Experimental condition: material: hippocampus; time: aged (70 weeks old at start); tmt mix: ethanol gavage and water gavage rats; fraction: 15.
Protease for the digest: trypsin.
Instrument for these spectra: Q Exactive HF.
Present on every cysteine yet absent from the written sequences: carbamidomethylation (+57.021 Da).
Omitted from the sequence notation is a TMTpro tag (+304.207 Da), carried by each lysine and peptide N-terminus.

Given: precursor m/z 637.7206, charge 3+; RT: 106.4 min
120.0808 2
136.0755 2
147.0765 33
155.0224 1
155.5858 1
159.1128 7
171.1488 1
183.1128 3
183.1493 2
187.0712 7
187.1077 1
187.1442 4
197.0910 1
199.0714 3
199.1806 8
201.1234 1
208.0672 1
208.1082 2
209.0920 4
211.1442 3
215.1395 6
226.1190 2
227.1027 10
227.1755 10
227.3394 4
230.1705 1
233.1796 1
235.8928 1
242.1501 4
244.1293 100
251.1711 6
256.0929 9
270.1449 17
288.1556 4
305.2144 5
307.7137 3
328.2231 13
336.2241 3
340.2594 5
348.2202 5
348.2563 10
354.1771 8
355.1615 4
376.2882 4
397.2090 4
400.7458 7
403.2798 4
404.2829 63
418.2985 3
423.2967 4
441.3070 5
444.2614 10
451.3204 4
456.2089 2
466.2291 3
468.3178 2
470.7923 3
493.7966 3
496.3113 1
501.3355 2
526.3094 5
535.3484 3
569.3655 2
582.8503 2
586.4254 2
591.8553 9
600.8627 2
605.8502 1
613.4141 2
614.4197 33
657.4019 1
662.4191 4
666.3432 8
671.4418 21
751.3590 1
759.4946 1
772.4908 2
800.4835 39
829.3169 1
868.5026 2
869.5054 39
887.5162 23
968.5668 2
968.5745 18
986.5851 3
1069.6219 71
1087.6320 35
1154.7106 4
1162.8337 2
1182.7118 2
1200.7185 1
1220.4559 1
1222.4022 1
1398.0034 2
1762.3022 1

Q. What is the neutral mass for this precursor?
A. 1910.140 Da. Working: subtract the proton mass 1.00728 from the m/z, then multiply by 3.

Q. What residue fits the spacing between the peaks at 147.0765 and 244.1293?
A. The observed gap, 97.0528, agrees with the residue mass of proline (P), 97.0528.

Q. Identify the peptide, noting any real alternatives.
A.
- VPLGESVTLLLIQPQ [99%]

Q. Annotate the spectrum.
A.
ion	m/z
y1	147.0765
y2	244.1293
b1	404.2829
b2	501.3355
b3	614.4197
b4	671.4418
b5	800.4835
b6	887.5162
b7	986.5851
b8	1087.6320
b9	1200.7185
y2-18	226.1190
y2-17	227.1027
y3-18	354.1771
y3-17	355.1615
b6-18	869.5054
b7-18	968.5745
b8-18	1069.6219
b9-18	1182.7118
a1	376.2882
a3	586.4254
a5	772.4908
internal-SV-28	159.1128
internal-VT-18	183.1128
internal-PL-28	183.1493
internal-GE	187.0712
internal-SV	187.1077
internal-TL-28	187.1442
internal-LL-28	199.1806
internal-VT	201.1234
internal-PL	211.1442
internal-TL	215.1395
internal-LL	227.1755
internal-IQ	242.1501
internal-SVT-18	270.1449
internal-SVT	288.1556
internal-TLL	328.2231
internal-LLL	340.2594
internal-PLGE	397.2090
internal-TLLL	441.3070
internal-LLIQ	468.3178
cleaved tag	305.2144

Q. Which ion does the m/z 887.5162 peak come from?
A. For m/z 887.5162, the assignment is b6: the first 6 residues (VPLGES), charge 1+.

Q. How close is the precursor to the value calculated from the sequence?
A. m/z calculated: 637.7210. Resulting error: -0.7 ppm.

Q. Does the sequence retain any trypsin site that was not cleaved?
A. No missed sites.